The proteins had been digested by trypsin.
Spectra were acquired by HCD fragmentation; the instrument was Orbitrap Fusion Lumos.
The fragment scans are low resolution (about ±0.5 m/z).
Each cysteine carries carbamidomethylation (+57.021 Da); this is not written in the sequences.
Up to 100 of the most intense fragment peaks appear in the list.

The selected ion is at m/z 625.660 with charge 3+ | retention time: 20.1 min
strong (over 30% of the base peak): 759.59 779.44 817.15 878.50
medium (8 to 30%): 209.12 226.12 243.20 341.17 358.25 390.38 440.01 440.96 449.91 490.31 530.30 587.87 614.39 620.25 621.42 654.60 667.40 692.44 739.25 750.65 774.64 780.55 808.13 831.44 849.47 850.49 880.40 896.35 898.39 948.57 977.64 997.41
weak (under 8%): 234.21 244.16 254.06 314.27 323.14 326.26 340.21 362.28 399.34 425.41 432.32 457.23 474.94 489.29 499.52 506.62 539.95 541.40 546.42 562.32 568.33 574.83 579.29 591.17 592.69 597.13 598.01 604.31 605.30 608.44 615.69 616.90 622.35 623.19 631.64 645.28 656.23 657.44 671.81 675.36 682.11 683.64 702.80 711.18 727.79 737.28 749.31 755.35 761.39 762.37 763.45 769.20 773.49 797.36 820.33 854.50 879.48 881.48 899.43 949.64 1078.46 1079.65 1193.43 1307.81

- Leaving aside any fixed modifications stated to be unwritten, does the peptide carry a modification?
  No, none.

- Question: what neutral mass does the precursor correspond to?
  1873.958 Da, found by subtracting 1.00728 from the m/z and multiplying the difference by 3.

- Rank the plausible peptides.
  #1 NKDPLNDTVVSAMKQSK, probability 0.99

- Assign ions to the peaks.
  226.12 → b2-NH3
234.21 → y2
243.20 → b2
340.21 → b3-H2O
341.17 → b3-NH3
358.25 → b3
362.28 → y3
390.38 → y7^2 or b7-H2O^2
440.01 → y8^2
449.91 → b8^2
489.29 → y9^2
490.31 → y4
568.33 → b5
587.87 → y16^3
604.31 → y5-NH3
621.42 → y5
622.35 → y5 M+1
654.60 → y12^2
675.36 → y6-NH3
692.44 → y6
750.65 → y14-H2O^2
759.59 → y14^2
761.39 → y7-H2O
779.44 → y7
780.55 → y7 M+1
797.36 → b7
808.13 → y15-H2O^2
817.15 → y15^2
878.50 → y8
879.48 → y8 M+1
898.39 → b8
899.43 → b8 M+1
977.64 → y9
997.41 → b9
1307.81 → y12

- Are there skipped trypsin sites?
  2 altogether: after K2 and K14.

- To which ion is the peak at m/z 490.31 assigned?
  m/z 490.31 is labelled y4, which refers to the last 4 residues (KQSK), charge 1+.

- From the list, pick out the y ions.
  y2, y3, y4, y5, y6, y7, y8, y9, y12, y14, y15 and y16.